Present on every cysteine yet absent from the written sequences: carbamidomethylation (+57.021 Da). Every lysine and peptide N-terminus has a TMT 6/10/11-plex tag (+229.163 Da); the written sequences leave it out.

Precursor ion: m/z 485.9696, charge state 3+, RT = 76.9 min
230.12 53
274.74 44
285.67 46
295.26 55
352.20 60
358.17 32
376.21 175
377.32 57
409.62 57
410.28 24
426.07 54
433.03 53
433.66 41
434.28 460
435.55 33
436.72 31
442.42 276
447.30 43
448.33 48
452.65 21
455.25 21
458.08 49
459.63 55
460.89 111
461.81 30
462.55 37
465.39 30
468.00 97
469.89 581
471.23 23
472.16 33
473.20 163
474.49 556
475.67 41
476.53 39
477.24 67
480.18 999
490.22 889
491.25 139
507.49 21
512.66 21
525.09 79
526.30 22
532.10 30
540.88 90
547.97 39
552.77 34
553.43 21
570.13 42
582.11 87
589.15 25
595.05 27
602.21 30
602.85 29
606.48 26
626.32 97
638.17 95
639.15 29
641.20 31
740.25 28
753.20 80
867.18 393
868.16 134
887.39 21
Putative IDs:
1. LVPVDNVNK (secure)
Modified residues: only the fixed ones | Molecular formula: C60[13C]8H116N14[15N]2O18 | Error: +0.5 ppm | Bonds covered: 5 of 8 | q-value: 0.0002 | From protein: Plexin-A3 (Plxna3, P70208) | Protein positions: 91-99 | Observed mass: 1454.887 Da | Residues the ladder does not order: L1-V4
Annotated peaks:
ion	m/z
y4++	352.20
y1+	376.21
y5++	409.62
b6++	434.28
y2-NH3+	473.20
b7-H2O++	474.49
precursor-H2O+++	480.18
y2+	490.22
y2+ 13C	491.25
b8++	540.88
y3+	589.15
b4+	638.17
b4+ 13C	639.15
b5+	753.20
b6+	867.18
b6+ 13C	868.16

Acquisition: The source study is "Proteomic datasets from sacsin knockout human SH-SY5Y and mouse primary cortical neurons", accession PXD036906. Sample origin: Mus musculus. Peptides were produced with trypsin as the protease. Fragmentation by CID. Fragments were measured at unit resolution, so match them within 0.5 m/z.